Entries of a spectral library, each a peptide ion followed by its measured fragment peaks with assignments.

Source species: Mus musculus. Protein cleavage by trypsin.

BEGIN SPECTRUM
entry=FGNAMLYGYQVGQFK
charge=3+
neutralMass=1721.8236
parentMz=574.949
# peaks
136.076 (100) immonium Y
479.261 (27) y4
578.330 (24) y5
120.081 (20) immonium F
689.362 (14) y6-NH3
294.182 (13) y2
926.468 (12) y8
193.097 (12) YG-CO internal
706.390 (10) y6
129.102 (9) y1-H2O
186.087 (9) NA internal
101.071 (8) immonium Q
617.273 (8) b6-NH3
390.176 (7) b4
319.141 (7) b3
285.155 (7) QVG internal
428.194 (6)
634.301 (6) b6
147.112 (6) y1
349.149 (5) GYQ internal
221.091 (5) YG internal
445.219 (5)
690.357 (5)
1089.529 (5) y9
521.218 (4) b5
175.119 (4)
243.109 (4) GNA internal
119.049 (4)
404.226 (4) y3-H2O
869.440 (4) y7
181.097 (4)
344.691 (4)
130.086 (4) y1-NH3
504.188 (4) b5-NH3
458.239 (3)
837.360 (3) b8-NH3
736.375 (3)
281.126 (3)
183.113 (3)
357.122 (3)
589.276 (3)
688.380 (3)
405.213 (3) y3-NH3
201.123 (3)
276.168 (3) y2-H2O
362.180 (3) a4
422.240 (3) y3
541.275 (3)
470.207 (3)
104.053 (2) immonium M
854.379 (2) b8
200.138 (2)
292.129 (2) YQ internal
396.191 (2)
129.066 (2)
892.462 (2)
476.198 (2)
462.242 (2)
177.101 (2) a2
790.903 (2)
674.306 (2)
487.236 (2)
1399.321 (2)
249.162 (2)
623.296 (2)
217.138 (2)
413.218 (2)
159.092 (2)
633.262 (2)
333.153 (2) GQF internal
110.072 (2)
211.143 (2)
572.252 (2)
240.098 (2)
155.118 (2)
127.086 (2)
169.060 (2)
277.153 (1) y2-NH3
387.199 (1)
516.804 (1)
111.357 (1)
117.502 (1)
END SPECTRUM
Assignment confidence: near certain

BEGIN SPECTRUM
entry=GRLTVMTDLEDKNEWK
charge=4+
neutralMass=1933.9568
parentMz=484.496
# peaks
201.123 (100)
129.102 (73) y1-H2O
527.330 (70) b5
428.261 (67) b4
120.081 (66)
104.053 (63) immonium M
147.113 (61) y1
143.118 (55)
740.384 (44)
499.335 (41) a5
466.266 (39)
130.086 (36) y1-NH3
159.091 (36) immonium W
639.307 (34) y10 2+
475.271 (29)
333.192 (29) y2
136.076 (28)
948.438 (24) y7
175.119 (24)
410.252 (24) b4-H2O
531.266 (24) y8 2+
110.072 (22)
171.113 (22)
234.145 (22)
588.779 (20) y9 2+
144.081 (20)
155.118 (19)
229.118 (19)
819.401 (19) y6
217.082 (18)
187.144 (17)
418.267 (16)
475.750 (16)
619.310 (15)
462.746 (15)
250.171 (15)
199.088 (15)
704.823 (15) y11 2+
197.103 (14) b2-NH3
576.276 (14) y4
199.180 (14)
658.372 (14) b6
400.266 (13) a4
203.121 (13)
186.088 (12)
215.139 (12)
384.231 (12)
704.373 (12) y5
205.100 (12)
214.128 (12) b2
233.165 (12)
160.079 (12)
644.289 (11)
455.308 (11)
457.255 (11)
327.213 (11) b3
741.398 (10) b7-H2O
470.246 (10)
217.134 (10)
284.197 (10)
330.164 (10) TDL internal
171.078 (10)
390.215 (9)
101.071 (9)
183.113 (9)
525.754 (9)
102.055 (9) immonium E
1050.505 (9)
189.087 (9)
894.405 (9)
347.229 (9)
173.128 (9)
779.405 (9)
272.172 (8)
696.326 (8) y11-H2O 2+ isotope
591.775 (8)
348.121 (8) MTD internal
1061.532 (8) y8
380.144 (8)
391.202 (7)
591.281 (7)
226.119 (7)
197.128 (7)
695.823 (7) y11-H2O 2+
330.112 (7) MTD-H2O internal
129.066 (7)
157.133 (7)
133.061 (7)
130.065 (7)
666.343 (7)
241.165 (7)
200.637 (6)
465.722 (6) y7-H2O 2+
1176.559 (6) y9
243.134 (6)
115.087 (6)
538.343 (6)
567.274 (6)
188.070 (6)
185.128 (6)
END SPECTRUM
Assignment confidence: near certain

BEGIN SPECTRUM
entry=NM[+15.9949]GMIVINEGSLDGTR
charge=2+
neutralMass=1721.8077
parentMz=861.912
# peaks
1160.590 (100) y11
1061.521 (86) y10
948.437 (66) y9
319.107 (66) b3
1273.676 (61) y12
333.188 (58) y3
262.086 (57) b2
450.147 (46) b4
1461.741 (37) y14
705.353 (32) y7
752.395 (28)
899.461 (25)
181.061 (24)
120.081 (24)
175.119 (23) y1
129.102 (22)
563.229 (20) b5
422.152 (19) a4
834.390 (18) y8
136.076 (17)
438.236 (16)
170.092 (16)
374.149 (16)
1028.509 (14)
274.101 (14) EGS internal
839.883 (13)
662.302 (13) b6
147.113 (13)
1404.719 (11) y13
1462.706 (10)
302.083 (10) b3-NH3
258.145 (10) GSL internal
1516.788 (10)
433.119 (9) b4-NH3
1684.842 (9)
159.076 (9) GT internal
1170.547 (9)
546.204 (9) b5-NH3
198.088 (9) b2-CH4SO
1112.604 (9)
535.233 (9) a5
255.107 (9) b3-CH4SO
130.087 (8)
758.899 (8)
275.172 (8)
1071.492 (8)
695.368 (7)
1186.576 (7)
110.072 (7)
852.901 (7) parent-H2O 2+
645.278 (7) b6-NH3
598.302 (7) b6-CH4SO
245.058 (7) b2-NH3
817.861 (7)
257.161 (7)
1222.608 (7)
844.419 (7)
931.420 (6) y9-NH3
549.230 (6)
856.394 (6)
830.880 (6)
102.055 (6) immonium E
482.211 (6)
634.307 (6) a6
581.275 (6)
1283.642 (6)
561.303 (6) y5
292.129 (6)
336.105 (6) M[+15.9949]GM internal
167.093 (6)
1221.602 (6)
169.134 (6)
101.072 (5)
197.128 (5)
171.112 (5)
173.128 (5) SL-CO internal
1129.561 (5)
499.237 (5) b5-CH4SO
942.493 (5)
551.323 (5)
1043.516 (5) y10-H2O
648.336 (5) y6
155.082 (5)
391.198 (5)
229.094 (5)
1220.600 (5)
617.278 (5)
1284.621 (5)
201.123 (5) SL internal
242.149 (4)
315.169 (4)
1515.793 (4)
487.241 (4)
930.434 (4) y9-H2O
913.421 (4)
182.068 (4)
240.134 (4) GSL-H2O internal
133.043 (4)
1041.563 (4)
959.420 (4)
END SPECTRUM
Assignment confidence: near certain

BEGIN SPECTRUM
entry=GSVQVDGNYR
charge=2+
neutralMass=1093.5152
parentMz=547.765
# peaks
723.342 (100) y6
624.273 (97) y5
509.247 (79) y4
851.400 (59) y7
226.119 (41) b3-H2O
175.119 (32) y1
417.198 (31) y7-H2O 2+
834.374 (29) y7-NH3
228.134 (29) VQ internal
129.102 (22)
183.113 (14)
531.241 (12)
747.398 (12)
530.253 (11)
101.071 (11) immonium Q
211.107 (10)
244.129 (10) b3
147.113 (10)
833.387 (10) y7-H2O
261.157 (9)
248.160 (9)
110.072 (8)
117.103 (8)
365.197 (8)
200.139 (8) VQ-CO internal
607.247 (7) y5-NH3
198.123 (7)
618.359 (7)
120.081 (7)
576.295 (7)
158.093 (7) y1-NH3
658.313 (7)
626.312 (7)
159.112 (6) SV-CO internal
529.270 (6)
884.402 (6)
159.092 (6)
372.187 (6) b4
145.061 (6) b2
338.182 (5) y2
440.236 (5)
112.087 (5) immonium R-NH3
755.356 (5)
321.155 (5) y2-NH3
354.178 (5) b4-H2O
136.076 (5) immonium Y
255.108 (5)
492.221 (5) y4-NH3
130.086 (5)
894.431 (4)
287.099 (4) DGN internal
201.123 (4)
312.177 (4)
173.128 (4)
102.055 (4)
337.150 (4)
127.050 (4) b2-H2O
675.368 (4)
950.472 (4) y8
215.139 (4)
452.227 (4) y3
231.097 (4)
210.026 (4)
205.064 (3)
531.325 (3)
117.066 (3) a2
355.161 (3) b4-NH3
182.128 (3)
830.447 (3)
851.586 (3)
435.198 (3) y3-NH3
230.150 (3)
115.087 (3)
181.096 (3)
240.134 (3)
116.071 (3)
258.145 (3)
113.071 (3)
315.165 (3) SVQ internal
141.102 (3)
512.247 (3)
187.107 (3) SV internal
886.424 (3)
272.134 (2)
706.314 (2) y6-NH3
513.221 (2)
199.108 (2)
326.133 (2)
185.092 (2)
257.160 (2)
433.697 (2)
541.596 (2)
460.289 (2)
430.185 (2)
216.133 (2) a3
312.638 (2) y5 2+
133.043 (2)
606.262 (2) y5-H2O
379.197 (2)
417.258 (2)
END SPECTRUM
Assignment confidence: near certain

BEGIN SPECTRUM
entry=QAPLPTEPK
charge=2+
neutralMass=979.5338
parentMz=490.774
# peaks
571.309 (100) y5
129.102 (59) y1-H2O
781.445 (56) y7
244.165 (53) y2
183.149 (42)
172.108 (37) a2
155.081 (32)
175.072 (31)
182.092 (30) b2-H2O
520.316 (28)
280.129 (27) b3-NH3
147.113 (26) y1
185.056 (25)
154.098 (24)
706.378 (23)
211.144 (22)
328.150 (21) PTE internal
310.176 (20)
157.133 (18)
130.086 (17) y1-NH3
175.118 (16)
203.067 (15)
200.103 (15) b2
130.050 (15)
777.408 (14)
310.138 (13) PTE-H2O internal
481.768 (13) parent-H2O 2+
185.166 (13)
226.156 (12) y2-H2O
286.158 (12) y5 2+
185.128 (12)
847.484 (11)
391.226 (11) y7 2+
538.284 (11) PLPTE internal
102.055 (11) immonium E
684.391 (11) y6
136.075 (9)
120.081 (9)
256.091 (9)
101.071 (9) a1
795.419 (7)
704.387 (7)
183.076 (7) b2-NH3
719.370 (7) b7-H2O
181.096 (7)
355.197 (7) y3-H2O
110.071 (6)
213.159 (6)
946.558 (6)
129.066 (6)
734.405 (6)
724.391 (6)
553.294 (6) y5-H2O
292.165 (6)
131.082 (6)
284.125 (5)
510.293 (5)
187.107 (5)
127.087 (5)
115.050 (5)
802.363 (5)
216.097 (5)
482.261 (5) parent-NH3 2+
593.344 (5)
157.060 (5)
258.143 (5)
175.088 (4)
650.267 (4)
115.087 (4)
240.135 (4)
256.166 (4)
241.082 (4)
376.225 (4)
199.107 (4)
187.072 (4)
294.028 (4)
691.371 (4)
156.076 (3)
218.151 (3)
723.379 (3)
375.237 (3)
203.102 (3)
104.053 (3)
272.172 (3)
374.206 (3)
560.272 (3)
197.126 (3)
605.363 (3)
488.319 (3)
297.156 (3) b3
213.374 (3)
860.874 (3)
130.893 (3)
END SPECTRUM
Assignment confidence: near certain